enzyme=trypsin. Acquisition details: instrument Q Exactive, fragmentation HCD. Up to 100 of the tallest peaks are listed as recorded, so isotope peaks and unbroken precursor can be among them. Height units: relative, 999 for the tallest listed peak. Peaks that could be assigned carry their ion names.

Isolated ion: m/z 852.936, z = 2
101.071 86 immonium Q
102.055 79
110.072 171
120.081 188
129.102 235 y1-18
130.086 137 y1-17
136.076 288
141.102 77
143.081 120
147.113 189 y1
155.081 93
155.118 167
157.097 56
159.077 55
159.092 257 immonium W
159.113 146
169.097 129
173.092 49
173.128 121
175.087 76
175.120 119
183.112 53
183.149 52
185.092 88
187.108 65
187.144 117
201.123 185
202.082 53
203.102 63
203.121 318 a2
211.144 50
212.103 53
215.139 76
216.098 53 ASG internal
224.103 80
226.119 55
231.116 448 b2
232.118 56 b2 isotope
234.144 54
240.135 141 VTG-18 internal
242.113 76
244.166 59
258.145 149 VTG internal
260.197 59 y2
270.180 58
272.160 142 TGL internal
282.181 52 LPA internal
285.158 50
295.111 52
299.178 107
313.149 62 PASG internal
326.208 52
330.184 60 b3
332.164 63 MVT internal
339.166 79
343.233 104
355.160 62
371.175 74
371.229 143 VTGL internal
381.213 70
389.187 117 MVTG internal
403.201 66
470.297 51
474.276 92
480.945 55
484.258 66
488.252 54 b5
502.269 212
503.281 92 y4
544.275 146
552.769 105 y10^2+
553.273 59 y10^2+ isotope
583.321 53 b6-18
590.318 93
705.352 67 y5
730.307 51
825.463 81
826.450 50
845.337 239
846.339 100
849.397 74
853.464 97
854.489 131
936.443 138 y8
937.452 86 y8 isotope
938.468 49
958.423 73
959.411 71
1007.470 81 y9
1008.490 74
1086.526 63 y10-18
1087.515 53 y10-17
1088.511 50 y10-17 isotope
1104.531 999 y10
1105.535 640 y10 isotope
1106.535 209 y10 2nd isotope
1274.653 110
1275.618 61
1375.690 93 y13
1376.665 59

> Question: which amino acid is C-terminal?
Lysine, K.

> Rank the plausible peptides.
VMVTGLPASGSW[Oxidation]QDLK (fairly confident, 90%)

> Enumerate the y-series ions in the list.
y1, y2, y4, y5, y8, y9, y10 and y13.

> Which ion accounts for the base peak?
Peak m/z 1104.531 -> y10: the last 10 residues (PASGSWQDLK), charge 1+.

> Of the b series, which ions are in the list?
b2, b3 and b5.

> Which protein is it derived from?
LD40489p (SF2, Q9V3W7), residues 117 to 132.